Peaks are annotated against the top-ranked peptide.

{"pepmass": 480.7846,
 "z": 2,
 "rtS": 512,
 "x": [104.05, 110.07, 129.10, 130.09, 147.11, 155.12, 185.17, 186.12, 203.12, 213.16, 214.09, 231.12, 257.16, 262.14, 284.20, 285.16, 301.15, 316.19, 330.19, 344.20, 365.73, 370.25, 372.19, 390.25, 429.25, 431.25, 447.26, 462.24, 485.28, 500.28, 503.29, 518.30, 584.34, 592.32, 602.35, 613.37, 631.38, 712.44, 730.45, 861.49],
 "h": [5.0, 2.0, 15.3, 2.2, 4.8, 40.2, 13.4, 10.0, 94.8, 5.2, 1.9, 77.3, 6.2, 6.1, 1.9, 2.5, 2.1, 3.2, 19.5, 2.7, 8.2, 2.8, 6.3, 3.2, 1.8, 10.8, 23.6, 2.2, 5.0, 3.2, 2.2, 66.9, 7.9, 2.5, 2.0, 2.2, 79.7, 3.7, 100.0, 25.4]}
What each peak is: y7 = 730.45; a2 = 203.12; y6 = 631.38; b2 = 231.12; y5 = 518.30; y8 = 861.49; y4 = 447.26; b3 = 330.19; y1-H2O = 129.10; internal VI-CO = 185.17; y8++ = 431.25; internal GK = 186.12; y7++ = 365.73; internal AGKD = 372.19; internal AGK = 257.16; y2 = 262.14; internal VI = 213.16; Imm-M = 104.05; y1 = 147.11; y7-H2O = 712.44; y6++ = 316.19; y5-H2O = 500.28; internal IAGK = 370.25; internal MVI = 344.20; y1-NH3 = 130.09; y6-H2O = 613.37; internal GKD = 301.15; internal VIA = 284.20; y4-H2O = 429.25
Best candidate: VMVIAGKDK
Reliability: 0.99
Modifications: none | Chemical formula: C42H77N11O12S | Theoretical neutral mass: 959.5474 Da | Precursor mass error: +7.5 ppm | Matched intensity: 89% | Bonds covered: 7 of 8 | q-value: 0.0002 | Residues whose order the peaks leave open: G6-K7

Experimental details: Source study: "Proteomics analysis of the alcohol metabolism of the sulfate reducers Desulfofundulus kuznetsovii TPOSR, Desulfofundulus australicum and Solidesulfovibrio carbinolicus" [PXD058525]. Experimental condition: material: cells; genotype: wild type; treatment: electron donor: ethanol; dose: 20 mM; medium: sulfate basal medium with cobalt and vitamin B12; time: mid-exponential phase. Protein cleavage by trypsin. Note that the data were acquired on Orbitrap Exploris 480 with HCD fragmentation.